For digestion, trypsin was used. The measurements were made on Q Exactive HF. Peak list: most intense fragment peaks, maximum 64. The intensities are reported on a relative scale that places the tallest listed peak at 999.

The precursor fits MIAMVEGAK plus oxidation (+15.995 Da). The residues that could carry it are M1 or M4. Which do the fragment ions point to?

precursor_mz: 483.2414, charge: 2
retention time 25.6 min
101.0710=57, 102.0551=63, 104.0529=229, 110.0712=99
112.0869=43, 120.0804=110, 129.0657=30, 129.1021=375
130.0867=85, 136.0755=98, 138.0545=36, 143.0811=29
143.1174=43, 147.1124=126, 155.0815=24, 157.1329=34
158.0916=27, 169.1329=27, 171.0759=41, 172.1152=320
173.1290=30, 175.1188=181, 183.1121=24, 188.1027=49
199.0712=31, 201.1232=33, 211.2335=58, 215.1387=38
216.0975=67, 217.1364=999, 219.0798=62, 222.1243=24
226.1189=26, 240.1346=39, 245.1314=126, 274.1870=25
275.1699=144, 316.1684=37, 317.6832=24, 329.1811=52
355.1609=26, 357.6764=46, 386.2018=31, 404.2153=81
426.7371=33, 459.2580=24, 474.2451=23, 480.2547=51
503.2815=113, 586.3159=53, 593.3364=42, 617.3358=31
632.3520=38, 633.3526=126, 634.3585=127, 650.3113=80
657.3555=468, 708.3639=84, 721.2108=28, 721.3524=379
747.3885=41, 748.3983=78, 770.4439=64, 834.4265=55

Result: site M4, MIAM[+15.9949]VEGAK. On the basis of b2 at 245.1314, y6 at 650.3113 and y7 at 721.3524, the site that fits is M4, not M1.

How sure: very strong, 99%
Peak annotations: 101.07: internal-GA-CO, 102.06: imm E, 104.05: imm M, 129.07: internal-GA, 129.10: y1-H2O, 130.09: y1-NH3, 147.11: y1, 201.12: y2-NH3, 217.14: a2, 219.08: internal-AM[+15.9949], 245.13: b2, 275.17: y3, 316.17: b3, 386.20: y4-H2O, 404.22: y4, 503.28: y5, 586.32: y6-CH4SO, 650.31: y6, 657.36: y7-CH4SO, 721.35: y7, 770.44: y8-CH4SO